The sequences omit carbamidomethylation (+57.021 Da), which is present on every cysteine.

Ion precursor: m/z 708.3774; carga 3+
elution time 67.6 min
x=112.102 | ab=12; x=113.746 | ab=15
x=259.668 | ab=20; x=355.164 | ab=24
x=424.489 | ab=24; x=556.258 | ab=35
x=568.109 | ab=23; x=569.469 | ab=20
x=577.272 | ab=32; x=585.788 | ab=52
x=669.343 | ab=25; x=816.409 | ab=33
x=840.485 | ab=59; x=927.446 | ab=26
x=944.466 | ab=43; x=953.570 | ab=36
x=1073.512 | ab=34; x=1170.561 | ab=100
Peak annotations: 355.164: internal PEQ | 556.258: y4 | 577.272: y9-NH3++ | 585.788: y9++ | 669.343: y5 | 816.409: y6 | 840.485: b8 | 927.446: y7-NH3 | 944.466: y7 | 953.570: b9 | 1073.512: y8 | 1170.561: y9
Proposed peptide: LAKDVLAEIPEQFLSYMR
Posterior probability: 90%
Mods: none
Calculated monoisotopic mass: 2122.1133 Da
Error: -1.4 ppm
Backbone bonds with an ion: 7 of 17
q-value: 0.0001
From protein: Copine-8 (CPNE8, Q86YQ8)
Location: 523-540
Precursor neutral mass: 2122.110 Da
Stretches of unproven order: L1-E8, S15-R18

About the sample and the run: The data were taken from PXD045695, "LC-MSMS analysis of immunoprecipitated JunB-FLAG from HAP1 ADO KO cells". Sample from Homo sapiens. Sample details: strain: HAP1; material: cells; genotype: ADO knockout, transfected with JUNB-FLAG plasmid; health: chronic myelogenous leukemia derived cell line; treatment: non-targeting control siRNA; dose: 25 nM siRNA; medium: IMDM; extract: JUNB-FLAG immunoprecipitation (Flag-Trap), Arg-C digest. The instrument in this experiment was Orbitrap Eclipse; ions were fragmented by HCD.